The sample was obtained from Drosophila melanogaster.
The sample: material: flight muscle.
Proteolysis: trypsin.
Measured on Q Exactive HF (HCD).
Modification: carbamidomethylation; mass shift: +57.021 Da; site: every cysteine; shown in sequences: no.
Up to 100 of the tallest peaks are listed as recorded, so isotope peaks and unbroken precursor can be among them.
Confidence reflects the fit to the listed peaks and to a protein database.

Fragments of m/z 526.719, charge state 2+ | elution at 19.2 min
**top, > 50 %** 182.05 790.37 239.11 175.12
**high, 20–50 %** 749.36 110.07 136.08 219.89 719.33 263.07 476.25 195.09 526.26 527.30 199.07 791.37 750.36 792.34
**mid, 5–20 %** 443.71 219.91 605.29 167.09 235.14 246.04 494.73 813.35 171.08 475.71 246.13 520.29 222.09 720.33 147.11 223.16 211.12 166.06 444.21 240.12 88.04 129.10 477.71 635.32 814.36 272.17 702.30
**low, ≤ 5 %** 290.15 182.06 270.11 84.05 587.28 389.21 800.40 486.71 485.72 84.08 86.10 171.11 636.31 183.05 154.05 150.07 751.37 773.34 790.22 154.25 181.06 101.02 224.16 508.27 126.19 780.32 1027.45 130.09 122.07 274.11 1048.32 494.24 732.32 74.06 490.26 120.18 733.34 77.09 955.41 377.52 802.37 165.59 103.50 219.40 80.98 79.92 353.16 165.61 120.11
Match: DM[+15.9949]ANESVDR (confident)
Modifications: oxidation on M2
Molecular formula: C39H65N13O19S
Theoretical neutral mass: 1051.4240 Da
Bonds covered: 7 of 8
Protein: GH05406p (mRpS30, Q9VXP3)
Precursor neutral mass: 1051.423 Da
Order taken from the database: D1-M2
Matched peaks:
mz,ion
84.05,imm. E-H2O
88.04,a1+
175.12,y1+
199.07,b2-CH4SO+
263.07,b2+
270.11,b3-CH4SO+
290.15,y2+
389.21,y3+
476.25,y4+
587.28,y5-H2O+
605.29,y5+
702.30,y6-NH3+
719.33,y6+
773.34,y7-NH3+
790.37,y7+
791.37,y7+ 13C